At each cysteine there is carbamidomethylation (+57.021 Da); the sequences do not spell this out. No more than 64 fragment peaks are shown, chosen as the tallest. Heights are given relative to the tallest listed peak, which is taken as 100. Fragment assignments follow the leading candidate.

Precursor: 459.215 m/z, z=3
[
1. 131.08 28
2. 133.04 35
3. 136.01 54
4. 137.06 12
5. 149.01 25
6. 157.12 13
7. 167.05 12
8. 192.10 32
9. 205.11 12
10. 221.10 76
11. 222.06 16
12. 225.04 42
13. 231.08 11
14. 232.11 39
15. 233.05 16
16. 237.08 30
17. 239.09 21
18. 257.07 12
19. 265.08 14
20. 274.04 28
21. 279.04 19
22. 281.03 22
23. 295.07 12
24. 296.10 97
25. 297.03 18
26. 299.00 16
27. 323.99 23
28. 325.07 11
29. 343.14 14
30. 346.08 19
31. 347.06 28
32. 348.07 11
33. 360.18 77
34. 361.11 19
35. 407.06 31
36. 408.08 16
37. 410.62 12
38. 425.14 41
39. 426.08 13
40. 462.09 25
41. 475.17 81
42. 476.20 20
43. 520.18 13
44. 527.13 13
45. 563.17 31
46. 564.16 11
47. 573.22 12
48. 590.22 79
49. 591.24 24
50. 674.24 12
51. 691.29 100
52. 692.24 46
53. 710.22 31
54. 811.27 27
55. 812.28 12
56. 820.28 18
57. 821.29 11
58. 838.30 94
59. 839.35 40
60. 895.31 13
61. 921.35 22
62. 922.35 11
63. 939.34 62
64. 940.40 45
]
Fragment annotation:
mz,ion
360.18,y3 +GRK
475.17,y4 +D
590.22,y5 +D
296.10,y5++
691.29,y6 +T
346.08,y6++
838.30,y7 +F
939.34,y8 +T
274.04,b2 +IC
573.22,y5-NH3
674.24,y6-NH3
520.18,b4-H2O
343.14,b5++ or y3-NH3
136.01,immonium Y
361.11,y3 13C
476.20,y4 13C
591.24,y5 13C
692.24,y6 13C
839.35,y7 13C
940.40,y8 13C
Call: ICYTFTDDGRK
Match confidence: 0.99
Alternative assignments: none in contention
PTMs: only the fixed ones
Theoretical neutral mass: 1374.6238 Da
Bonds covered: 7 of 10
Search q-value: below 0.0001
Organism: Trichodesmium erythraeum
Precursor neutral mass: 1374.623 Da
Residues whose order the peaks leave open: I1-C2, G9-K11

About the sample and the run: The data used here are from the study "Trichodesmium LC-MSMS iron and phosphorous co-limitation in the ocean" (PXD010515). Material from Trichodesmium erythraeum IMS101 was analysed. Sample details: strain: IMS101. The digest was prepared with trypsin. Measured on Orbitrap Fusion. Expect fragment mass errors of up to 0.5 m/z.